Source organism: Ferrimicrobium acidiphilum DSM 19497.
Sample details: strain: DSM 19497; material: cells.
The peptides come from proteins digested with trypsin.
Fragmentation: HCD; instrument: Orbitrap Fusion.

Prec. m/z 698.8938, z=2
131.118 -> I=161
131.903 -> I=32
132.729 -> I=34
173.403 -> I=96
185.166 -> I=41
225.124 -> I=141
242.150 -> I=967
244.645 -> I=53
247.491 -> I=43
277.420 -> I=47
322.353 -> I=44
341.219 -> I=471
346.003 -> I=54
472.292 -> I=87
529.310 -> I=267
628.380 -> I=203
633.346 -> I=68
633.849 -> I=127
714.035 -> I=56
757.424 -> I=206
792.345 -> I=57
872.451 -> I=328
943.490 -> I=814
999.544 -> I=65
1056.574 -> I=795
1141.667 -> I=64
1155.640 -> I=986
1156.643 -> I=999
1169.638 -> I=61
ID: IQVIADEVGPSLR, 0.99
Mods: none
Molecular formula: C61H105N17O20
Share of listed intensity explained: 86%
Bond coverage: 8 of 12
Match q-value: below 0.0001
Protein match: Single-stranded DNA-binding protein (ssb, A0A0D8FW67)
Location: 98-110
Measured neutral mass: 1395.773 Da
Peaks accounted for: 225.124 is b2-NH3; 242.150 is b2; 341.219 is b3; 472.292 is y4; 529.310 is y5; 628.380 is y6; 633.346 is y12-H2O++; 757.424 is y7; 872.451 is y8; 943.490 is y9; 1056.574 is y10; 1155.640 is y11; 1156.643 is y11 isotope